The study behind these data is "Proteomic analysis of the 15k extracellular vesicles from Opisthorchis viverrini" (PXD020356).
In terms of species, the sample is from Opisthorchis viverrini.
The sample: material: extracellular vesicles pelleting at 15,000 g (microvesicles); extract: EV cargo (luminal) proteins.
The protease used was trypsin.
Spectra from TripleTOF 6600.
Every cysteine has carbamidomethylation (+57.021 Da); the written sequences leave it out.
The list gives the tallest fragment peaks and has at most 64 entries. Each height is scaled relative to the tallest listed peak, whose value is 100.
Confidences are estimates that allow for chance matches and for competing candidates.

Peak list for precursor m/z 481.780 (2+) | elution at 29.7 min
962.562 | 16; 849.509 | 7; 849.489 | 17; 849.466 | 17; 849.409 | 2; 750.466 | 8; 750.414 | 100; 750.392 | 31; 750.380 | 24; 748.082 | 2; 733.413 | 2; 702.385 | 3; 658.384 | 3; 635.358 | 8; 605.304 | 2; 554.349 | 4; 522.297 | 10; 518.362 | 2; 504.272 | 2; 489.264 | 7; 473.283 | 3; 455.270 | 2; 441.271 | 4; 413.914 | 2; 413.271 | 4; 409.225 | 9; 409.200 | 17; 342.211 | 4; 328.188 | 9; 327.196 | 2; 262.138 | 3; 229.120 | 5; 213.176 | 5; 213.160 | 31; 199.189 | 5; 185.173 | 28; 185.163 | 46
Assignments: {"a2": 185.163, "b2": 213.160, "DL internal": 229.120, "y2": 262.138, "b3": 328.188, "b4": 441.271, "y4-H2O": 504.272, "y4": 522.297, "b5": 554.349, "y6": 750.414, "y7": 849.466, "p": 962.562}
Call: LVDLIFDK, probability 99%
Formula: C46H75N9O13 | Calculated monoisotopic mass: 961.5484 Da | Backbone bonds with an ion: 6 of 7 | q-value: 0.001 | Measured neutral mass: 961.545 Da | Order not shown by the fragments: D7-K8